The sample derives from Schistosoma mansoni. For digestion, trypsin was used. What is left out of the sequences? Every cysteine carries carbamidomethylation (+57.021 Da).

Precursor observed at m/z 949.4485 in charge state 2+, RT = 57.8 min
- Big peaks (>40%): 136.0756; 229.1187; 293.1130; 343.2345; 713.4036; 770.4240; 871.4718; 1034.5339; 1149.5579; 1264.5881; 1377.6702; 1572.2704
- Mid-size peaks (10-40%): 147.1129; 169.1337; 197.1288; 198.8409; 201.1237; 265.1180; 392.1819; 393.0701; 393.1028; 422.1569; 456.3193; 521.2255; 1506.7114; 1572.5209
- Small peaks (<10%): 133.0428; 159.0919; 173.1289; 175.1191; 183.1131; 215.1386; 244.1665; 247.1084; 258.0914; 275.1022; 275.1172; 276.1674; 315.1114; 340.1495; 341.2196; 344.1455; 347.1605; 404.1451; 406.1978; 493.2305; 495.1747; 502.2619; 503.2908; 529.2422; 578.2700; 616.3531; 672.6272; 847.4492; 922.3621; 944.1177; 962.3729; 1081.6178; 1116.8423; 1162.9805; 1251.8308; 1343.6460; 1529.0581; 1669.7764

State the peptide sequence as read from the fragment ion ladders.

The precursor has m/z 949.4485 and charge 2+, which gives a neutral mass of 1896.882 Da.

The y ions, taken from the C-terminus, build up from water plus a proton (19.018):
y1 147.1129: +128.0951 = K
y3 343.2345: +196.1216 = a mass that would fit P + V
y4 456.3193: +113.0848 = L/I
y5 616.3531: +160.0338 = C(+57.02)
y6 713.4036: +97.0505 = P
y7 770.4240: +57.0204 = G
y8 871.4718: +101.0478 = T
y9 1034.5339: +163.0621 = Y
y10 1149.5579: +115.0240 = D
y11 1264.5881: +115.0302 = D
y12 1377.6702: +113.0821 = L/I
y13 1506.7114: +129.0412 = E
y14 1669.7764: +163.0650 = Y
Subtracting the last y ion from MH+: 228.11 = a mass that would fit D + L/I, or E + V

b ions, from the N-terminus, starting at a proton (1.007):
b2 229.1187: +228.1114 = a mass that would fit D + L/I, or E + V, or M + P
b3 392.1819: +163.0632 = Y
b4 521.2255: +129.0436 = E

Combined: <228.1114>YELDDYTGPCL<196.1216>K. These steps give only the mass of each gap. L stands for leucine or isoleucine, which have the same mass.

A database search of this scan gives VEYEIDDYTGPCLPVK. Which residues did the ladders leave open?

The gap of 228.1114 is VE, calculated 228.111.
The gap of 196.1216 is PV, calculated 196.121.
Calculated mass 1896.882 Da; observed 1896.882 Da.

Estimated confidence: confident
Fragment assignments: 133.04: imm. C(cam); 136.08: imm. Y; 147.11: y1; 169.13: int. PV-CO; 197.13: int. PV; 201.12: a2; 229.12: b2; 247.11: int. YT-H2O; 258.09: int. PC; 265.12: int. YT; 275.10: int. EY-H2O; 293.11: int. EY; 315.11: int. GPC; 343.23: y3; 344.15: int. IDD; 392.18: b3; 404.15: int. EYE-H2O; 406.20: int. YEI; 422.16: int. EYE; 456.32: y4; 493.23: a4; 495.17: int. DDYT; 521.23: b4; 616.35: y5; 713.40: y6; 770.42: y7; 871.47: y8; 1034.53: y9; 1149.56: y10; 1264.59: y11; 1377.67: y12; 1506.71: y13; 1669.78: y14